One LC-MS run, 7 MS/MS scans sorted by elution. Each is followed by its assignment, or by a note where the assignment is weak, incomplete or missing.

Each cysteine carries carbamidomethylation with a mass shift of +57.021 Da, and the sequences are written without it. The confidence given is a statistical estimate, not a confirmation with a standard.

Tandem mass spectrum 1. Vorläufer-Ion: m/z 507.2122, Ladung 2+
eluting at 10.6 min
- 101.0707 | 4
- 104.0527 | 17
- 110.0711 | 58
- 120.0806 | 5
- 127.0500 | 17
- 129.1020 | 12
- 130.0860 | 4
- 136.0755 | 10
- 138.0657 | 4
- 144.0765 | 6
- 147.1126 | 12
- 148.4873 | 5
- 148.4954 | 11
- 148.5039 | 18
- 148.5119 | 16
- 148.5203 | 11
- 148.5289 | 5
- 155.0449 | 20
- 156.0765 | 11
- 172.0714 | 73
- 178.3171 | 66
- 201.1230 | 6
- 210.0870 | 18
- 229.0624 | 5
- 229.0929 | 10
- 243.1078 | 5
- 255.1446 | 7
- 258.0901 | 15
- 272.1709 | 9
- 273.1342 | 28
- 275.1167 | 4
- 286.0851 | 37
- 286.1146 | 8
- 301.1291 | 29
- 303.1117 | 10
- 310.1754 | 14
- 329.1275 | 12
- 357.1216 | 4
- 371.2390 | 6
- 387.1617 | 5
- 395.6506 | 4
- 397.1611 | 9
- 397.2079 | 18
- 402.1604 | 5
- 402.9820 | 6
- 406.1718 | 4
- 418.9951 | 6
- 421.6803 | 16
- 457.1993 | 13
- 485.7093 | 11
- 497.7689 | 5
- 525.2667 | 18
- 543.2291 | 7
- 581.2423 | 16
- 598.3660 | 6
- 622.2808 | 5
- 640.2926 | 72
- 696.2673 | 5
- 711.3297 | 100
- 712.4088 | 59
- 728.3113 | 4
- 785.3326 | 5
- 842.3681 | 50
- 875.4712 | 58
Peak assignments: 156.0765 (y1 +H), 243.1078 (y2 +S), 387.1617 (y4 +SG), 581.2423 (y6 +GH), 728.3113 (y7 +F), 785.3326 (y8 +G), 421.6803 (y9(2+) +G), 457.1993 (y10(2+) +A), 172.0714 (b2 +[+43.0058]-GA), 229.0929 (b3 +G), 286.1146 (b4 +G), 138.0657 (y1-H2O), 144.0765 (a2), 110.0711 (imm H), 120.0806 (imm F)
Proposed sequence: [+43.0058]-GAGGFGHSGSH
ID confidence: favoured
Alternatives: none in contention

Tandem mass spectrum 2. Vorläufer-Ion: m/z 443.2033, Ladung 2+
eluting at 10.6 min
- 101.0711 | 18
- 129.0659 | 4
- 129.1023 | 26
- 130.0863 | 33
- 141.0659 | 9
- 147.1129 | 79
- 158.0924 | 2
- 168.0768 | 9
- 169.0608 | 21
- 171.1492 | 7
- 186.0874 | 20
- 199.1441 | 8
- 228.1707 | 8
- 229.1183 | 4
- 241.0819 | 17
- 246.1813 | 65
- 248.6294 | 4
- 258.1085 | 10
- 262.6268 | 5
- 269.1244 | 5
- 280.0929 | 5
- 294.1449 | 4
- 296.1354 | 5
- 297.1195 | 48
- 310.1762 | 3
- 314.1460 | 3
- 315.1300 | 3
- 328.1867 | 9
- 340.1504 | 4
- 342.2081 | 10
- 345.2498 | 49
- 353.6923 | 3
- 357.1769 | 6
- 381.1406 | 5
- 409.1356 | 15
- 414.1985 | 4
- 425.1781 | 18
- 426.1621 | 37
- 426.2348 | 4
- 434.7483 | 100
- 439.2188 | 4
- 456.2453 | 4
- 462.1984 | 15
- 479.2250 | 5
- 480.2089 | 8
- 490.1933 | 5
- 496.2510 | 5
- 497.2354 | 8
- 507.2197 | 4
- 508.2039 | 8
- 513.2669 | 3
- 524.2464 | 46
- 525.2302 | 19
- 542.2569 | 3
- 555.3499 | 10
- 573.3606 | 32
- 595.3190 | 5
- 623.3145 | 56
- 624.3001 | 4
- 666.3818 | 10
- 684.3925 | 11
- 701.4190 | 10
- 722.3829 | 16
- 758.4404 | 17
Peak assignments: 524.2464 (y4), 262.6268 (y4(2+)), 623.3145 (y5 +V), 490.1933 (b4), 158.0924 (y1-NH3), 507.2197 (y4-NH3), 462.1984 (a4)
Proposed sequence: TCVEGYR picked at isotope +1
ID confidence: outside chance
Alternatives: none in contention

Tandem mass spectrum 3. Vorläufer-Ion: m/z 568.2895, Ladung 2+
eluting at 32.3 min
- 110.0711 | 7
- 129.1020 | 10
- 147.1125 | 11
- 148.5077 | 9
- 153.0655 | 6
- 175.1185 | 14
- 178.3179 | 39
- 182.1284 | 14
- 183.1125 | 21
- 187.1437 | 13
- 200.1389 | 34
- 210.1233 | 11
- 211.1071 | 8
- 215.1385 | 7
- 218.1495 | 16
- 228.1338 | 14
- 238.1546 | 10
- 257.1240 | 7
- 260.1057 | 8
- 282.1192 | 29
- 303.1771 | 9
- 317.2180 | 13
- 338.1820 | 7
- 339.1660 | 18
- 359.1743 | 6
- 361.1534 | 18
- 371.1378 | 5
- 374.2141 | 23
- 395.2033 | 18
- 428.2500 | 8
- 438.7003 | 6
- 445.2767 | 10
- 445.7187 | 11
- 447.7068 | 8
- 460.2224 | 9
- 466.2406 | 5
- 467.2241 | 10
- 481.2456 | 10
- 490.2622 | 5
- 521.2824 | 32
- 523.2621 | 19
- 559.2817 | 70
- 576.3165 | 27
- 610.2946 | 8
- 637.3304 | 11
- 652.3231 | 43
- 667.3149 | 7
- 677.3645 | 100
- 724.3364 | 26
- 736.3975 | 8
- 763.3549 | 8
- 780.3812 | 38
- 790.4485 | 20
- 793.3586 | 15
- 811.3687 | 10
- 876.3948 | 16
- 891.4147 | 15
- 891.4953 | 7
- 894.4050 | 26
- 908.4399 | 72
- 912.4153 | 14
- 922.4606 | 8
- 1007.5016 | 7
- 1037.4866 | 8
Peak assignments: 175.1185 (y1 +R), 303.1771 (y2 +Q), 374.2141 (y3 +A), 521.2824 (y4 +F), 652.3231 (y5 +M), 780.3812 (y6 +Q), 908.4399 (y7 +Q), 1007.5016 (y8 +V), 228.1338 (b2 +QV), 763.3549 (y6-NH3), 891.4147 (y7-NH3), 210.1233 (b2-H2O), 211.1071 (b2-NH3), 338.1820 (b3-H2O), 339.1660 (b3-NH3), 466.2406 (b4-H2O), 467.2241 (b4-NH3), 200.1389 (a2), 559.2817 (prec-H2O(2+))
Proposed sequence: QVQQMFAQR
ID confidence: secure
Alternatives: none in contention
Molecular formula: C48H78N16O14S | Monoisotopic mass: 1134.5604 Da | Explained intensity: 40% | Specificity: one end was not made by the enzyme | Stretches of unproven order: none

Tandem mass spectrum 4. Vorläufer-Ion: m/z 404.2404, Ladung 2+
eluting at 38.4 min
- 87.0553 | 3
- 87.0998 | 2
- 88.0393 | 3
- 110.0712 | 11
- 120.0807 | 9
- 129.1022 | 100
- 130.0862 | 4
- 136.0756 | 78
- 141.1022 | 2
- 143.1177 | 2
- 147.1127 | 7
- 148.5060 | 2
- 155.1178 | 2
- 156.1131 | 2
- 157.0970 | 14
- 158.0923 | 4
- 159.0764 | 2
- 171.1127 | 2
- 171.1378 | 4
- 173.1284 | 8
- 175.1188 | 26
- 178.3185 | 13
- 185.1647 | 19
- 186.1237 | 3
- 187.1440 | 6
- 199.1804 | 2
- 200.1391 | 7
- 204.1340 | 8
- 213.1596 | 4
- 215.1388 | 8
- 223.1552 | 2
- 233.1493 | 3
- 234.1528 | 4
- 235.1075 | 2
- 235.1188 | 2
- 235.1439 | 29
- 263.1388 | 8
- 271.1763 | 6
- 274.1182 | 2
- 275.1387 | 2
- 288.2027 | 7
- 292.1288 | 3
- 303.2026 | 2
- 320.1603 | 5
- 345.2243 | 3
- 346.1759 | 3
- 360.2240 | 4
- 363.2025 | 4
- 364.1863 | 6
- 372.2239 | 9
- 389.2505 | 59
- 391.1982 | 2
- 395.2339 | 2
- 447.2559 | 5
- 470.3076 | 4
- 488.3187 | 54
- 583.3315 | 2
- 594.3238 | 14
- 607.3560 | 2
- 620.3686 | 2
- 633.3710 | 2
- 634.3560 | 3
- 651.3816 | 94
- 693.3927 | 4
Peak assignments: 175.1188 (y1 +R), 288.2027 (y2 +L), 389.2505 (y3 +T), 488.3187 (y4 +V), 651.3816 (y5 +Y), 157.0970 (b2 +GV), 320.1603 (b3 +Y), 158.0923 (y1-NH3), 271.1763 (y2-NH3), 372.2239 (y3-NH3), 470.3076 (y4-H2O), 634.3560 (y5-NH3), 129.1022 (a2), 395.2339 (prec-H2O(2+)), 187.1440 (TL-CO internal), 215.1388 (TL internal), 235.1439 (VY-CO internal), 263.1388 (VY internal), 346.1759 (YVT-H2O internal), 364.1863 (YVT internal), 136.0756 (imm Y)
Proposed sequence: GVYVTLR
ID confidence: secure
Alternatives: none in contention
Molecular formula: C37H62N10O10 | Monoisotopic mass: 806.4650 Da | Explained intensity: 74% | Specificity: one end was not made by the enzyme | Stretches of unproven order: G1-V2

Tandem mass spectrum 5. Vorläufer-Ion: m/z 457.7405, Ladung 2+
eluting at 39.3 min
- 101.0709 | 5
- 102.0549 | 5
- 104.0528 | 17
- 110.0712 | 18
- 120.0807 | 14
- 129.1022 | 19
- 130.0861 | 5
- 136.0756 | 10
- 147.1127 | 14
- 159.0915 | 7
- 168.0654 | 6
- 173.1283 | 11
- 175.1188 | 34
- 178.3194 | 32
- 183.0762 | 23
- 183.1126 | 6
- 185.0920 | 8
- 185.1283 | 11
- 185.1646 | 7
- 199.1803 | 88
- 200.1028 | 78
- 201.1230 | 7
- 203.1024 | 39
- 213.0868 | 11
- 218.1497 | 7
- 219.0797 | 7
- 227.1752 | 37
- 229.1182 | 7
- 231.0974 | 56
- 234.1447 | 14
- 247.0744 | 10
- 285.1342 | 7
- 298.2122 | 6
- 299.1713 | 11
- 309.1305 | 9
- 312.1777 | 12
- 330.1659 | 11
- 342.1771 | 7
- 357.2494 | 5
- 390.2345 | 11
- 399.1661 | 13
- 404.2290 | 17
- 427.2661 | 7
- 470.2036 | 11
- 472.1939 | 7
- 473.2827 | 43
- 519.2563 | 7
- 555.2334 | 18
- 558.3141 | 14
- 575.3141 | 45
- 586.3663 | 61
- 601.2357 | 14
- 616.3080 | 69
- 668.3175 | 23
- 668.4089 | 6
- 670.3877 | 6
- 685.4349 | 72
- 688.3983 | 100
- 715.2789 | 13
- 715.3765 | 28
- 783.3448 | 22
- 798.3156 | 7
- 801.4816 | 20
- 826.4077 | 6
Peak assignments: 147.1127 (y1 +K), 218.1497 (y2 +A), 404.2290 (y3 +W), 519.2563 (y4 +D), 616.3080 (y5 +P), 715.3765 (y6 +V), 200.1028 (b2 +AQ), 299.1713 (b3 +V), 129.1022 (y1-H2O), 130.0861 (y1-NH3), 201.1230 (y2-NH3), 826.4077 (y7-NH3), 183.0762 (b2-NH3), 399.1661 (PDW internal), 470.2036 (PDWA internal), 101.0709 (imm Q), 159.0915 (imm W)
Proposed sequence: AQVPDWAK
ID confidence: secure
Alternatives: none in contention
Molecular formula: C42H63N11O12 | Monoisotopic mass: 913.4658 Da | Explained intensity: 25% | Specificity: one end was not made by the enzyme | Stretches of unproven order: A1-Q2

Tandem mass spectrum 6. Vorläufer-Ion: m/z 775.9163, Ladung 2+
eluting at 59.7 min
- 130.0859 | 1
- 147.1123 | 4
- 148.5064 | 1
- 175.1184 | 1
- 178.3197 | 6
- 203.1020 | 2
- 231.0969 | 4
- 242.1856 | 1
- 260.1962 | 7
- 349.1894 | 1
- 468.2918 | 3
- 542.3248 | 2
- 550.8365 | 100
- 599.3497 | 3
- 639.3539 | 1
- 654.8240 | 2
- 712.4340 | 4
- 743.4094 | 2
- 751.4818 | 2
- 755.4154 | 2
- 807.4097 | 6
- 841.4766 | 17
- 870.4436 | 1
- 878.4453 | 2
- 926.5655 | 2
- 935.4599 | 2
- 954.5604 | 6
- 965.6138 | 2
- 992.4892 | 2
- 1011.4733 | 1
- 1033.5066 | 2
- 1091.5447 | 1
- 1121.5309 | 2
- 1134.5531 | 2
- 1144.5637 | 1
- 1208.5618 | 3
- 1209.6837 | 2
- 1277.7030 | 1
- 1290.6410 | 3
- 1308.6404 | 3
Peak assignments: 175.1184 (y1 +R), 1011.4733 (y9), 1308.6404 (y12 +PSL), 654.8240 (y12(2+)), 242.1856 (b2 +IK), 1290.6410 (y12-H2O)
Proposed sequence: IKPSLDTYISAGER picked at isotope +1
ID confidence: favoured
Alternatives: none in contention

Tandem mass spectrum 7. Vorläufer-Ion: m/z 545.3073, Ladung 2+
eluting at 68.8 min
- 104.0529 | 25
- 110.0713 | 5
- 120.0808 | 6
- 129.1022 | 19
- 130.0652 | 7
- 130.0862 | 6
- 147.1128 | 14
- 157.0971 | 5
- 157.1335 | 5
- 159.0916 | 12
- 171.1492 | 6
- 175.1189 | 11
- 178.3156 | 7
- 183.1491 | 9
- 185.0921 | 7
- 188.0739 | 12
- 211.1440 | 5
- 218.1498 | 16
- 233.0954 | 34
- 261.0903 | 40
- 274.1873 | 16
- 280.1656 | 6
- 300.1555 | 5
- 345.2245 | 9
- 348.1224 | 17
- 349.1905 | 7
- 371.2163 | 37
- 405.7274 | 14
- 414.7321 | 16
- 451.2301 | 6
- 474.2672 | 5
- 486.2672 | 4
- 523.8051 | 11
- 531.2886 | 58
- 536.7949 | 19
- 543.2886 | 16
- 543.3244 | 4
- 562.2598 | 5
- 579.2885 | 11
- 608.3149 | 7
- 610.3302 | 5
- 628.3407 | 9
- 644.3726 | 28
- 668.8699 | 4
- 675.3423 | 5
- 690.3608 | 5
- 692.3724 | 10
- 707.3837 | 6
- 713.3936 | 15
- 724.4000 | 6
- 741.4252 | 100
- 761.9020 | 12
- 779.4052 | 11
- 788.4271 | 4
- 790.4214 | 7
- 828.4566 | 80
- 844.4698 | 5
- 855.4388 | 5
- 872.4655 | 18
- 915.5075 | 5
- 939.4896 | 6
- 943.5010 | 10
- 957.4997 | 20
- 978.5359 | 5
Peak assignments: 147.1128 (y1 +K), 218.1498 (y2 +A), 349.1905 (y3 +M), 628.3407 (b5), 741.4252 (b6 +I), 371.2163 (b6(2+)), 872.4655 (b7 +M), 943.5010 (b8 +A), 129.1022 (y1-H2O), 130.0862 (y1-NH3), 610.3302 (b5-H2O), 724.4000 (b6-NH3), 855.4388 (b7-NH3), 844.4698 (a7), 915.5075 (a8), 536.7949 (prec-NH3(2+)), 104.0529 (imm M)
Proposed sequence: [+43.0058]-RELVSIMAK
ID confidence: uncertain
Alternatives: none in contention

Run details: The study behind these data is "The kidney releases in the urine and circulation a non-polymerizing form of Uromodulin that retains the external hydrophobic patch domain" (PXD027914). Conditions of this sample: organism: Homo sapiens; method: Orbitrap Fusion Lumos, trypsin digest, EThcD. Proteolysis was carried out with trypsin. The experiment used HCD for fragmentation.